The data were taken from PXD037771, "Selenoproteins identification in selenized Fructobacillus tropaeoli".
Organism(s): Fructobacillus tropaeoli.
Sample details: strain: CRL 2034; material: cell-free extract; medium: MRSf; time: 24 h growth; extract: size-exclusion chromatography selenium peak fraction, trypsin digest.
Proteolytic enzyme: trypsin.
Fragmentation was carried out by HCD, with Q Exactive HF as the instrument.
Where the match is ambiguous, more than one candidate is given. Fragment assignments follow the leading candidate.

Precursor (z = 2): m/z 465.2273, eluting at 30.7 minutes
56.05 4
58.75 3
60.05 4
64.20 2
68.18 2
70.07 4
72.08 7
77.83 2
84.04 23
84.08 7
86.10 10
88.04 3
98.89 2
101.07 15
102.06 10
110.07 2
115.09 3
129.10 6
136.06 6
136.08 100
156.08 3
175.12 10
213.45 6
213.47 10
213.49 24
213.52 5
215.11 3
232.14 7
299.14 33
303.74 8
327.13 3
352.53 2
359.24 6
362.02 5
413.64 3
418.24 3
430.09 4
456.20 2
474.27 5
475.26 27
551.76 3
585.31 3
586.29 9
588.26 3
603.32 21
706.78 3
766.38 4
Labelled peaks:
60.05 immonium S
72.08 immonium V
84.04 immonium Q-NH3
101.07 immonium Q
136.08 immonium Y
175.12 y_1
215.11 y_2-NH3
232.14 y_2
299.14 a_2
327.13 b_2
418.24 y_4
475.26 y_5
585.31 y_6-H2O
586.29 y_6-NH3
603.32 y_6
766.38 y_7
Call: YYQGSVGR (very strong, 99%)
Modifications: none | Calculated mass: 928.4403 Da | Precursor mass error: -0.3 ppm | Explained intensity: 63% | Bonds covered: 6 of 7 | Residues the ladder does not order: S5-V6